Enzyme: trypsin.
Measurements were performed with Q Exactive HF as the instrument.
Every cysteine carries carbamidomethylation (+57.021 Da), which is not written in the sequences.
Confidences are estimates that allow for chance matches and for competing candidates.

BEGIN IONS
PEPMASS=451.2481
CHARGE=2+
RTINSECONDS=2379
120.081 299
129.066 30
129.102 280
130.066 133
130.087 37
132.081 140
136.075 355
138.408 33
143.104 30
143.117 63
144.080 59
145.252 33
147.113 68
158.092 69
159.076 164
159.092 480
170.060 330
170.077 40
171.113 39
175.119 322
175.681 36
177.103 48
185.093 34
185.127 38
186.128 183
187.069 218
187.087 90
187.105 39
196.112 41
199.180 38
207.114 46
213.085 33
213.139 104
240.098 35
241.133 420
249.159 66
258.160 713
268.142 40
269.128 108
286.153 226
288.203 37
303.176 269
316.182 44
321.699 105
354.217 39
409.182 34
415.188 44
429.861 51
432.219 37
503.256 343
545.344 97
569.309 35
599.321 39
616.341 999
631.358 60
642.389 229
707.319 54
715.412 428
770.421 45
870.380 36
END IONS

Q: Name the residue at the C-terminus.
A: Arginine, symbol R.

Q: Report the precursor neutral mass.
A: 900.482 Da; that is (m/z − 1.00728) times 2.

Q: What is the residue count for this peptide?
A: 7 amino acid residues.

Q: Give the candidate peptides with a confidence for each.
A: WVLAEQR, probability 99%

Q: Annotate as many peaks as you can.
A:
616.341 → y5
258.160 → a2
159.092 → imm(W)
715.412 → y6
503.256 → y4
175.119 → y1
303.176 → y2
286.153 → b2
158.092 → y1-NH3
415.188 → y3-NH3
268.142 → b2-H2O
599.321 → b5
185.127 → int. LA
432.219 → y3

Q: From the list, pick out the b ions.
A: b2 and b5.

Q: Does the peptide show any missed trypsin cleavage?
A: No site was missed.